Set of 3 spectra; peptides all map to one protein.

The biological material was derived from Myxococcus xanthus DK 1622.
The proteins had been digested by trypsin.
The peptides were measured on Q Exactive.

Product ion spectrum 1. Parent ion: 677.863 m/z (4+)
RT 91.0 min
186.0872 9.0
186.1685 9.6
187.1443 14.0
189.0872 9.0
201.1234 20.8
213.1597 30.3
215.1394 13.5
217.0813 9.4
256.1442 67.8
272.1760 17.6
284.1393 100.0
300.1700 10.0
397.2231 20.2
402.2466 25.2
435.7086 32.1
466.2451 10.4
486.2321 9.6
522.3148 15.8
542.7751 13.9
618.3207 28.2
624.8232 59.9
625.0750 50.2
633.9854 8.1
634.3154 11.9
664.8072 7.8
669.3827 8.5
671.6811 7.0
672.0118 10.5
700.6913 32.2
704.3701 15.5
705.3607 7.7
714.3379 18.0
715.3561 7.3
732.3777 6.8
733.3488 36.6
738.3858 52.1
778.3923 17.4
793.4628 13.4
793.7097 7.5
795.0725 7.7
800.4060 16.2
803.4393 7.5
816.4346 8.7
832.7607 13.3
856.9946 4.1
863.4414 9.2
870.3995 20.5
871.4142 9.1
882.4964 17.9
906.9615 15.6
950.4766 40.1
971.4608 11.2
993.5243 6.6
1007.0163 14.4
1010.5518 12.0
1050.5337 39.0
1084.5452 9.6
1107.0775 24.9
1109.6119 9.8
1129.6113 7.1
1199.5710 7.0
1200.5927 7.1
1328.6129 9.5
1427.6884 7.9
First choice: LVPWLSISSGLKVEDLTHDTDVQR
Confidence: confident, 99%
Annotation: internal LT-CO 187.1443, internal DT-CO 189.0872, internal LS 201.1234, b2+ 213.1597, internal LT 215.1394, internal DT 217.0813, internal PW-CO 256.1442, internal WL-CO 272.1760, internal PW 284.1393, internal WL 300.1700, internal PWL 397.2231, y3+ 402.2466, y7++ 435.7086, y8++ 486.2321, y9++ 542.7751, y5+ 618.3207, y22++++ 624.8232, y22++++ isotope 625.0750, y17+++ 633.9854, y17+++ isotope 634.3154, y11++ 664.8072, y18+++ 671.6811, y18+++ isotope 672.0118, y19+++ 700.6913, y12++ 714.3379, y6+ 733.3488, y20+++ 738.3858, y13++ 778.3923, y21+++ 800.4060, y22+++ 832.7607, y15++ 863.4414, y7+ 870.3995, y16++ 906.9615, y17++ 950.4766, y8+ 971.4608, y18++ 1007.0163, y19++ 1050.5337, y9+ 1084.5452, y20++ 1107.0775, y10+ 1199.5710, y11+ 1328.6129, y12+ 1427.6884

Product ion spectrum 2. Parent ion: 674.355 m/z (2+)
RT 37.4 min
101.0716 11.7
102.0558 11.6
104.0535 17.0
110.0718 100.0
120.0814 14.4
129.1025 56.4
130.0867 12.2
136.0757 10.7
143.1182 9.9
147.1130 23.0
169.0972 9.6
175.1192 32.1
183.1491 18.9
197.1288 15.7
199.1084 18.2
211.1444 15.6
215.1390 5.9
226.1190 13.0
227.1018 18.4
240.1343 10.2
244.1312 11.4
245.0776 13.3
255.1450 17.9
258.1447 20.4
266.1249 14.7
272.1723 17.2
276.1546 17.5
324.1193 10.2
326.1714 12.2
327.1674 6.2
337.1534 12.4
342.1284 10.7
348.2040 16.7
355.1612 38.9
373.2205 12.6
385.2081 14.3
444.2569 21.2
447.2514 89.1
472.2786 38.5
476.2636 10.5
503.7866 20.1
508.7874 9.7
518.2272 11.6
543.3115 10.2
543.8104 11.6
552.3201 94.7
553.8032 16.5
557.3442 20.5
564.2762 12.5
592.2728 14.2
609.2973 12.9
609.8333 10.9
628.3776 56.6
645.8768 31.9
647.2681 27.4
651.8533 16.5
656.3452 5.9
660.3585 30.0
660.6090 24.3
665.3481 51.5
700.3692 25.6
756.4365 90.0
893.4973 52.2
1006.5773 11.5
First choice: EDPLHQAIATPR
Confidence: confident, 99%
Annotation: imm. Q 101.0716, a1+ 102.0558, imm. H 110.0718, y1+ 175.1192, internal PL-CO 183.1491, internal TP 199.1084, internal PL 211.1444, b2+ 245.0776, y2-NH3+ 255.1450, internal HQ 266.1249, y2+ 272.1723, b3-H2O+ 324.1193, internal DPL 326.1714, b3+ 342.1284, internal PLH 348.2040, y3+ 373.2205, y4+ 444.2569, y8++ 447.2514, internal PLHQ 476.2636, y10-H2O++ 543.3115, y10-NH3++ 543.8104, y10++ 552.3201, y5+ 557.3442, a5+ 564.2762, b5+ 592.2728, y11++ 609.8333, y6+ 628.3776, p-H2O++ 665.3481, y7+ 756.4365, y8+ 893.4973, y9+ 1006.5773

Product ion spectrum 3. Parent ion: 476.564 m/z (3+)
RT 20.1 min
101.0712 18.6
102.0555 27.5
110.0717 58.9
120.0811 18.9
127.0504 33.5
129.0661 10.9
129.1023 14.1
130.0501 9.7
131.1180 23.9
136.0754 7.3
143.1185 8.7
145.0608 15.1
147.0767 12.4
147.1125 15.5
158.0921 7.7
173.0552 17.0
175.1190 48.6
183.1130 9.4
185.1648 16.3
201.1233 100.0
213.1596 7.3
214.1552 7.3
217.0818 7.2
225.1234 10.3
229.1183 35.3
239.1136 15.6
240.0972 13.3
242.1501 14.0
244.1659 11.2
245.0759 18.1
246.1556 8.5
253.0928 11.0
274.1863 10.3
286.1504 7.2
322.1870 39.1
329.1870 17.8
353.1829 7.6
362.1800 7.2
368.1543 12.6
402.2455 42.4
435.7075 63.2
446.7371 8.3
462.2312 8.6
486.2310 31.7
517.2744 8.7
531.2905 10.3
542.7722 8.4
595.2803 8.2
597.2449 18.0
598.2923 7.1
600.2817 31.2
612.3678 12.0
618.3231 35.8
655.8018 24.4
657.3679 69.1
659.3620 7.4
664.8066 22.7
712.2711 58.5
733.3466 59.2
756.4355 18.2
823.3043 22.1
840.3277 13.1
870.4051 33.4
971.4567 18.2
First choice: VEDLTHDTDVQR
Confidence: confident, 99%
Annotation: imm. Q 101.0712, imm. E 102.0555, imm. H 110.0717, y1-NH3+ 158.0921, y1+ 175.1190, a2+ 201.1233, internal DT 217.0818, b2+ 229.1183, internal TH 239.1136, internal ED 245.0759, internal HD 253.0928, y2-NH3+ 286.1504, y3+ 402.2455, y7++ 435.7075, y8++ 486.2310, y4+ 517.2744, y9++ 542.7722, y10++ 600.2817, y5+ 618.3231, y11-H2O++ 655.8018, y11++ 664.8066, y6+ 733.3466, y7+ 870.4051, y8+ 971.4567

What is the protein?
Lysophospholipase AgmH (agmH, Q1D3G9).

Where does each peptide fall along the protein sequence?
LVPWLSISSGLKVEDLTHDTDVQR (157-180), VEDLTHDTDVQR (169-180), EDPLHQAIATPR (184-195).

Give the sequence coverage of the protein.
Out of 279 residues, 36; that is 13%.